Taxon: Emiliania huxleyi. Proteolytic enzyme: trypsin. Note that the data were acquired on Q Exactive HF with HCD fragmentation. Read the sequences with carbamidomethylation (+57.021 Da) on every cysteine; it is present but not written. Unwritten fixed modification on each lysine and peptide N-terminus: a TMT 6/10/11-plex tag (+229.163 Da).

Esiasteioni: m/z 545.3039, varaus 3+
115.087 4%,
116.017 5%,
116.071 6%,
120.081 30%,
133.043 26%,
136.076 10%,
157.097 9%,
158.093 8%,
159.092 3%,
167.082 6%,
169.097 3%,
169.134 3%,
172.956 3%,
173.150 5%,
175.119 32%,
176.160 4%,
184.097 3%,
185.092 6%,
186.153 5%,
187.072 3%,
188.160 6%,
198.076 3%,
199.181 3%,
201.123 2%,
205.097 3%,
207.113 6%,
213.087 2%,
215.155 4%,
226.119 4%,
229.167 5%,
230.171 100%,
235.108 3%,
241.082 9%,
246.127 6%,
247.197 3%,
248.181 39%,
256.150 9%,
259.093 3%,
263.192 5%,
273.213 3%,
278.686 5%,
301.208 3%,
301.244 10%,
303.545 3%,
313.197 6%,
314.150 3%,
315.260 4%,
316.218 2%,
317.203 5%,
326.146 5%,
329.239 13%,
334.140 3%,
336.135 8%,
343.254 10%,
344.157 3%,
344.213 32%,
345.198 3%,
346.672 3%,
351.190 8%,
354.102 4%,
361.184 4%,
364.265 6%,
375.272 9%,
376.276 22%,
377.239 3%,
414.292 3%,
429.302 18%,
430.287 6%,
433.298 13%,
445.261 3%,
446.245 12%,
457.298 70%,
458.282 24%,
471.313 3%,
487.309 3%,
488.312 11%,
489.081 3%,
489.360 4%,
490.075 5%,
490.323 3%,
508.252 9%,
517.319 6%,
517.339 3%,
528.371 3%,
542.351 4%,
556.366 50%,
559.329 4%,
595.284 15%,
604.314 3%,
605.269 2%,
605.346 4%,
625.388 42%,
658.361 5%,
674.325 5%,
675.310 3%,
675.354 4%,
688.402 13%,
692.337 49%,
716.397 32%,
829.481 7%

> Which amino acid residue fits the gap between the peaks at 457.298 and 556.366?
Observed difference: 99.068. Matching residue: valine (V). Residue mass: 99.068.

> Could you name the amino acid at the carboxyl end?
R, that is, arginine.

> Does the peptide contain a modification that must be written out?
No.

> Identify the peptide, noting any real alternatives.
{"NIVCIIPSFGER": "very strong, 99%"}

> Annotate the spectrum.
175.12 -> y1 | 361.18 -> y3 | 508.25 -> y4 | 595.28 -> y5 | 692.34 -> y6 | 346.67 -> y6++ | 344.21 -> b1 | 457.30 -> b2 | 556.37 -> b3 | 716.40 -> b4 | 829.48 -> b5 | 158.09 -> y1-NH3 | 344.16 -> y3-NH3 | 674.33 -> y6-H2O | 675.31 -> y6-NH3 | 316.22 -> a1 | 429.30 -> a2 | 528.37 -> a3 | 688.40 -> a4 | 334.14 -> int. FGE | 120.08 -> immonium F | 133.04 -> immonium C(cam) | 230.17 -> whole tag

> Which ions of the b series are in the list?
b1, b2, b3, b4 and b5.

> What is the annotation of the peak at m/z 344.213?
The signal at m/z 344.213 corresponds to b1, namely the first residue (N), charge 1+.

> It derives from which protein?
Cysteine synthase (EHUX00137_LOCUS46485, A0A7S3U072), residues 334 to 345.

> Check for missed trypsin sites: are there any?
No missed cleavages.